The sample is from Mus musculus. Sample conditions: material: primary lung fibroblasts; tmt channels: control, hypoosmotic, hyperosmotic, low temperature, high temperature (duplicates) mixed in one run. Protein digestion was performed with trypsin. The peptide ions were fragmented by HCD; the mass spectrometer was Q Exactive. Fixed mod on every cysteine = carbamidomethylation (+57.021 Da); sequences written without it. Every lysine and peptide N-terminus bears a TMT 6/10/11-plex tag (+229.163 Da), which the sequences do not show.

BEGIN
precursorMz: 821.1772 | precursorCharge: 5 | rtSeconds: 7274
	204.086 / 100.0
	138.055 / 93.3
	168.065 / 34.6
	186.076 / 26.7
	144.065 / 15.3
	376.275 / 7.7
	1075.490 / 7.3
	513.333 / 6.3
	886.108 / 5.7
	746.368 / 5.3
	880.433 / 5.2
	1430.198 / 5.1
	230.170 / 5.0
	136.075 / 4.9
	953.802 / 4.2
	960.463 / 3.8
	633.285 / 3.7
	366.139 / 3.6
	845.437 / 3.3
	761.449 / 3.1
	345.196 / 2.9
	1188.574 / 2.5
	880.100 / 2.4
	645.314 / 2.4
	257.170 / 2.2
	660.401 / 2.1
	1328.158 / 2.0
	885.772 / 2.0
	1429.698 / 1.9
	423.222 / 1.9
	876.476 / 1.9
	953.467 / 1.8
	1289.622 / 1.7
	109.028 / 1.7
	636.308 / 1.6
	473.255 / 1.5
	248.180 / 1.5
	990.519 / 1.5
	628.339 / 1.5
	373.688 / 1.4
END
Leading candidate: DQCIVDDITYNVNDTFHK, glycosylated (about 1445 Da of glycan, composition uncertain), taking the precursor as the M+2 isotope peak - 90%
Observed mass: 4100.850 Da
Fragment assignments: 204.086 -> ox HexNAc, 138.055 -> ox HexNAc fragment, 168.065 -> ox HexNAc-2H2O, 186.076 -> ox HexNAc-H2O, 144.065 -> ox HexNAc fragment, 376.275 -> y1, 1075.490 -> b7, 513.333 -> y2, 886.108 -> Y0+++ 13C, 746.368 -> b4, 1430.198 -> Y1++ 13C, 230.170 -> cleaved tag, 136.075 -> immonium Y, 953.802 -> Y1+++ 13C, 960.463 -> b6, 633.285 -> b3, 366.139 -> ox HexHexNAc, 845.437 -> b5, 761.449 -> y4, 345.196 -> b1, 1188.574 -> b8, 257.170 -> y2++, 660.401 -> y3, 1328.158 -> Y0++, 885.772 -> Y0+++, 1429.698 -> Y1++, 876.476 -> y5, 953.467 -> Y1+++, 1289.622 -> b9, 473.255 -> b2, 990.519 -> y6